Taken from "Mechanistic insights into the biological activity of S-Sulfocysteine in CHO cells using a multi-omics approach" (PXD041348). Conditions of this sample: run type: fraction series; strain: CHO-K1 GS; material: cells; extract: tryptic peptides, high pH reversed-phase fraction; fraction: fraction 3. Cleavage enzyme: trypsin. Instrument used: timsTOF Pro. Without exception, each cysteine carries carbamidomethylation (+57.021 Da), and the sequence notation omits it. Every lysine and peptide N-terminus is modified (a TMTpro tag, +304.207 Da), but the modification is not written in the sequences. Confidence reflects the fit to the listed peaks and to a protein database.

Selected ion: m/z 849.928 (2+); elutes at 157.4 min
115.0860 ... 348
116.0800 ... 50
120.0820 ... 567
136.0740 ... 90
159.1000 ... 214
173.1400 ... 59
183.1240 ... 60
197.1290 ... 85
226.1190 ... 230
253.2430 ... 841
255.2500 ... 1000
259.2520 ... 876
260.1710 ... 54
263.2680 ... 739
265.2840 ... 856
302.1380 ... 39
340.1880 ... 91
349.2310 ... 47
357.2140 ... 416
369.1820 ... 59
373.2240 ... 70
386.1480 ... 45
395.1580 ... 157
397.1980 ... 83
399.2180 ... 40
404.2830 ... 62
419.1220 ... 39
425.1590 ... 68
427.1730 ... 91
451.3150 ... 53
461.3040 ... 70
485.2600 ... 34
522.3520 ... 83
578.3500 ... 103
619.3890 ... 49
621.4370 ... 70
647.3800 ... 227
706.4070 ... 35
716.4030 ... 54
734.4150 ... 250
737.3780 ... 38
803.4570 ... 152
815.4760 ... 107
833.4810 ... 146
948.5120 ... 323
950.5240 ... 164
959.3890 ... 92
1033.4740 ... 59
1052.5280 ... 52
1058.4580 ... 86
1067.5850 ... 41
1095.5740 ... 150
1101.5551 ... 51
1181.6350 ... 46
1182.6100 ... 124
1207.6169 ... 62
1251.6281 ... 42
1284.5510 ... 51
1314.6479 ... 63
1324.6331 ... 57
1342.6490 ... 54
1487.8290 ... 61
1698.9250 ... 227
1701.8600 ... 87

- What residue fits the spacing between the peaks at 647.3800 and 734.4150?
  Here the gap is 87.0350, a match for serine (S) with its residue mass of 87.0320.

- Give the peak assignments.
  Imm-F 120.0820 | y3 357.2140 | b6 948.5120 | b4 734.4150 | b3 647.3800 | b7 1095.5740 | b5 833.4810 | b8 1182.6100 | b5-H2O 815.4760 | y3-NH3 340.1880 | b2 461.3040 | a9 1314.6479 | b1 404.2830 | b9-H2O 1324.6331 | b9 1342.6490 | b4-H2O 716.4030 | a3 619.3890 | CPQ internal 386.1480 | a7 1067.5850

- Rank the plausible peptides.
  VGWSVDFSCPQL (secure, 99%)

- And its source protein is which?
  Heterogeneous nuclear ribonucleoprotein U-like protein 2 (Hnrnpul2, A0A8C2MC73), residues 314 to 325 (not unique: other genes encoding it, 1).

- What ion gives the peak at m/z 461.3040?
  The peak at m/z 461.3040 belongs to b2, i.e. the first 2 residues (VG), charge 1+.

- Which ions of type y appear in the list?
  y3.